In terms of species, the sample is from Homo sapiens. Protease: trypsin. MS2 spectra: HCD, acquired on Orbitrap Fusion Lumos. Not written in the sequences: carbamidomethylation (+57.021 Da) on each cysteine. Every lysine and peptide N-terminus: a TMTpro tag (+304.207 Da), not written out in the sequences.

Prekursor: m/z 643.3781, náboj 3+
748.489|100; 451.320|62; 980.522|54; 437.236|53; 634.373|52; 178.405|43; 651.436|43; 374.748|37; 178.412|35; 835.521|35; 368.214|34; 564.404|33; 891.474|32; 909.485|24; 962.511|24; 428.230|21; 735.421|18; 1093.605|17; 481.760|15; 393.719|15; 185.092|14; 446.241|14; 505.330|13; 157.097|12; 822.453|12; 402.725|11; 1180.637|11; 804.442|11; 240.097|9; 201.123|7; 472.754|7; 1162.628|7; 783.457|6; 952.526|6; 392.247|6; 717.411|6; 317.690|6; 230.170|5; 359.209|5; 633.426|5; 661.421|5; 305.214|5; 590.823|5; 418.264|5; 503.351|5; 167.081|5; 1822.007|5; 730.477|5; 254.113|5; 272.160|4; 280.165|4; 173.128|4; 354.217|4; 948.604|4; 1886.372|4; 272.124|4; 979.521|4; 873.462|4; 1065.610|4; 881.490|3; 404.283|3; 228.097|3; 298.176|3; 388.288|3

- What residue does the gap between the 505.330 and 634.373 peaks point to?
  Measured gap 129.043 versus residue mass 129.043: a match to glutamate (E).

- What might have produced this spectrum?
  {"SLETSSALSPSLK": "99%"}

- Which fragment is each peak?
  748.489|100 [y4]; 451.320|62 [y1]; 980.522|54 [b7]; 437.236|53 [?]; 634.373|52 [b3]; 178.405|43 [?]; 651.436|43 [y3]; 374.748|37 [y4 2+]; 178.412|35 [?]; 835.521|35 [y5]; 368.214|34 [?]; 564.404|33 [y2]; 891.474|32 [b6-H2O]; 909.485|24 [b6]; 962.511|24 [b7-H2O]; 428.230|21 [?]; 735.421|18 [b4]; 1093.605|17 [b8]; 481.760|15 [?]; 393.719|15 [?]; 185.092|14 [int. SP]; 446.241|14 [?]; 505.330|13 [b2]; 157.097|12 [int. SP-CO]; 822.453|12 [b5]; 402.725|11 [?]; 1180.637|11 [b9]; 804.442|11 [b5-H2O]; 240.097|9 [?]; 201.123|7 [int. LS]; 472.754|7 [?]; 1162.628|7 [b9-H2O]; 783.457|6 [?]; 952.526|6 [a7]; 392.247|6 [b1]; 717.411|6 [b4-H2O]; 317.690|6 [?]; 230.170|5 [?]; 359.209|5 [?]; 633.426|5 [y3-H2O]; 661.421|5 [?]; 305.214|5 [tag ion]; 590.823|5 [?]; 418.264|5 [y5 2+]; 503.351|5 [?]; 167.081|5 [int. SP-H2O]; 1822.007|5 [?]; 730.477|5 [y4-H2O]; 254.113|5 [int. SPS-H2O]; 272.160|4 [int. SAL]; 280.165|4 [int. LSP-H2O]; 173.128|4 [int. LS-CO]; 354.217|4 [?]; 948.604|4 [y6]; 1886.372|4 [?]; 272.124|4 [int. SPS]; 979.521|4 [?]; 873.462|4 [?]; 1065.610|4 [a8]; 881.490|3 [a6]; 404.283|3 [?]; 228.097|3 [?]; 298.176|3 [int. LSP]; 388.288|3 [?]

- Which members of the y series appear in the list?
  y1, y2, y3, y4, y5 and y6.

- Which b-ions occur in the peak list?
  b1, b2, b3, b4, b5, b6, b7, b8 and b9.

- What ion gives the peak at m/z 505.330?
  m/z 505.330: b2, the first 2 residues (SL), charge 1+.